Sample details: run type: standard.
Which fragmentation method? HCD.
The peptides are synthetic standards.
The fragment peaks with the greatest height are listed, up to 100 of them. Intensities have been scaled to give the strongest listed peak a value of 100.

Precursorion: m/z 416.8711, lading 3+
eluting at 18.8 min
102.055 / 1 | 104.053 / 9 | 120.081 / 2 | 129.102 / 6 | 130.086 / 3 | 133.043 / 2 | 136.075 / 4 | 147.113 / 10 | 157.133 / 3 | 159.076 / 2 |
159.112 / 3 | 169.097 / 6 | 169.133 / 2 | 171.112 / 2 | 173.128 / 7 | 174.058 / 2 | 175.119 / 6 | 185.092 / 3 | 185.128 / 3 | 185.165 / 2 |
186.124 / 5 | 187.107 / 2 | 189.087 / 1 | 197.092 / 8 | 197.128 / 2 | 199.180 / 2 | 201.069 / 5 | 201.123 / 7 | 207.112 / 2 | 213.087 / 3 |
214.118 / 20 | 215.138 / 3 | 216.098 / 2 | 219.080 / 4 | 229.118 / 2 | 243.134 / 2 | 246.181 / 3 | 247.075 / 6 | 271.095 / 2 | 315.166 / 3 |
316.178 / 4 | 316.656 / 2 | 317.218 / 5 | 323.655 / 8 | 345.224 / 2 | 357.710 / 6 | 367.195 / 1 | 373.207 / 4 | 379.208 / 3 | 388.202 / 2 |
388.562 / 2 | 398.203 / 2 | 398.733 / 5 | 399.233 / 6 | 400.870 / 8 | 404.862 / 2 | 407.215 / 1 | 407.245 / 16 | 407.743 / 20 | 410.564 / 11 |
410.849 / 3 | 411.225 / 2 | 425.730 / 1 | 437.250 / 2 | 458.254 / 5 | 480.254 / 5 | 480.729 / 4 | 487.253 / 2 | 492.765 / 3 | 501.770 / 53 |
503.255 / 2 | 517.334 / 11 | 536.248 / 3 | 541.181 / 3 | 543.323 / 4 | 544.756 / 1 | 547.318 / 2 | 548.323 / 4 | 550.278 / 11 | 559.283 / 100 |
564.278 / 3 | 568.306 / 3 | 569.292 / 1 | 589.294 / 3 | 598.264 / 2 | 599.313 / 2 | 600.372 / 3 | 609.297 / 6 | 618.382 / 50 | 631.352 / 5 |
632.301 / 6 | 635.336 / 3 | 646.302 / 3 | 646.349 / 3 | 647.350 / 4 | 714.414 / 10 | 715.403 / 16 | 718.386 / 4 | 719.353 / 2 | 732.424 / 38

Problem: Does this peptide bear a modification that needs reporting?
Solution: None to report.

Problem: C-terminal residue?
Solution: It is arginine (R).

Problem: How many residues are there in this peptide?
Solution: 11 residues in total.

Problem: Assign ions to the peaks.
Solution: 175.119 = y1 +R; 345.224 = y3 +LG; 543.323 = y5 +PT; 458.254 = y8(2+) +SRE; 501.770 = y9(2+) +S; 559.283 = y10(2+) +D; 247.075 = b2 +MD; 492.765 = y9-H2O(2+); 550.278 = y10-H2O(2+); 219.080 = a2; 102.055 = immonium E; 104.053 = immonium M

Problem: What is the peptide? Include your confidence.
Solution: MDSSREPTLGR
Probability correct: 0.98
Other contenders: none found

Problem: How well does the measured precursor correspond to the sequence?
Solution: Calculation gives m/z 416.8716, hence an error of -1.1 ppm.

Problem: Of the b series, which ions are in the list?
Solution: b2.

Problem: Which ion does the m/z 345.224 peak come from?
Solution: The ion y3 gives the peak at m/z 345.224; it corresponds to the last 3 residues (LGR), charge 1+.